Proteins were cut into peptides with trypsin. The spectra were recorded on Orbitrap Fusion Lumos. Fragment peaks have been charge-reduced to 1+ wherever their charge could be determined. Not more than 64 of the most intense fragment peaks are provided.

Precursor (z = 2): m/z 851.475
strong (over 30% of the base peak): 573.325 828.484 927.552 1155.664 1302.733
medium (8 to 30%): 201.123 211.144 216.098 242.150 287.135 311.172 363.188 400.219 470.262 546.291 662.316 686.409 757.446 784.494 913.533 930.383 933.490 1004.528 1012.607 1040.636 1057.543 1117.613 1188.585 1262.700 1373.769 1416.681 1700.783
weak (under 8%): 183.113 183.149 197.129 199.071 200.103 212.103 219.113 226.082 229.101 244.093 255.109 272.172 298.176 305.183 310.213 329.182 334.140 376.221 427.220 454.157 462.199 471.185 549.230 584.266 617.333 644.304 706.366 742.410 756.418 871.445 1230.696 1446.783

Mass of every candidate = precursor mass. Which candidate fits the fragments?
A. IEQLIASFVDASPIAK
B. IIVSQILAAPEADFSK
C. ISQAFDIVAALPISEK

Candidate C: ISQAFDIVAALPISEK. Counting the matched b and y ions gives 0 for A, 0 for B and 14 for C.

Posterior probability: 99%
Fragment matches: 363.19: y3 +SEK; 573.33: y5 +PI; 686.41: y6 +L; 757.45: y7 +A; 828.48: y8 +A; 927.55: y9 +V; 1040.64: y10 +I; 1155.66: y11 +D; 1302.73: y12 +F; 1373.77: y13 +A; 201.12: b2 +IS; 329.18: b3 +Q; 400.22: b4 +A; 662.32: b6 +FD; 742.41: y14-H2O^2; 183.11: b2-H2O; 311.17: b3-H2O; 644.30: b6-H2O; 183.15: int LP-CO; 200.10: int QA; 211.14: int LP; 216.10: int SQ; 219.11: int AF; 242.15: int VAA; 287.14: int SQA; 298.18: int PIS; 334.14: int AFD; 427.22: int PISE; 462.20: int QAFD